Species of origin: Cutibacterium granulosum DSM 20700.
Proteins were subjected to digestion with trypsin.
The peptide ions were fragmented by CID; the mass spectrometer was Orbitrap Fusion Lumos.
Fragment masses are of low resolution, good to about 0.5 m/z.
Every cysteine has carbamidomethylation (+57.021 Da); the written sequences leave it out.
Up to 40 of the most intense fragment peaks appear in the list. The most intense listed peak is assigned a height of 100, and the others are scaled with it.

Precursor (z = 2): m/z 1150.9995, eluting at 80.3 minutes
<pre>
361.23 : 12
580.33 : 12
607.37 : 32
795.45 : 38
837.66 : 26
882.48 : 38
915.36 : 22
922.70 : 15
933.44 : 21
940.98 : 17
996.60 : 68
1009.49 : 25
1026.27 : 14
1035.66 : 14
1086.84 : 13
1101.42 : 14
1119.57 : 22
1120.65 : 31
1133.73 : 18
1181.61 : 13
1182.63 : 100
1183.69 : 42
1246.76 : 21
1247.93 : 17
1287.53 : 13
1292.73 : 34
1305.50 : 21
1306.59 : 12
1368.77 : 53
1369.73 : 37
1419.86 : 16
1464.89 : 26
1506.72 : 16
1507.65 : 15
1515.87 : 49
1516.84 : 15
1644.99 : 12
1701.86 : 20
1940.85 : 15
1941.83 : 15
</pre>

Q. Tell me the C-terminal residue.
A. Arginine, i.e. R.

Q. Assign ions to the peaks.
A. y2 +WR at 361.23, y4 +FV at 607.37, y6 +GM at 795.45, y7 +S at 882.48, y8 +N at 996.60, y9 +W at 1182.63, y10 +W at 1368.77, y11 +F at 1515.87, y12 +E at 1644.99, y13 +G at 1701.86, y16++ +FDS at 1026.27, b8 at 933.44, b9 +W at 1119.57, b10 +W at 1305.50, b12 +NS at 1506.72, b16 at 1940.85, b8-H2O at 915.36, b10-H2O at 1287.53, y9 13C at 1183.69, b10 13C at 1306.59, y10 13C at 1369.73, b12 13C at 1507.65, y11 13C at 1516.84, b16 13C at 1941.83

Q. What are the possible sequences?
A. SYFDSGEFWWNSGMFVWR (99%)

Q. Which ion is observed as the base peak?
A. The ion y9 accounts for m/z 1182.63: the last 9 residues (WNSGMFVWR), charge 1+.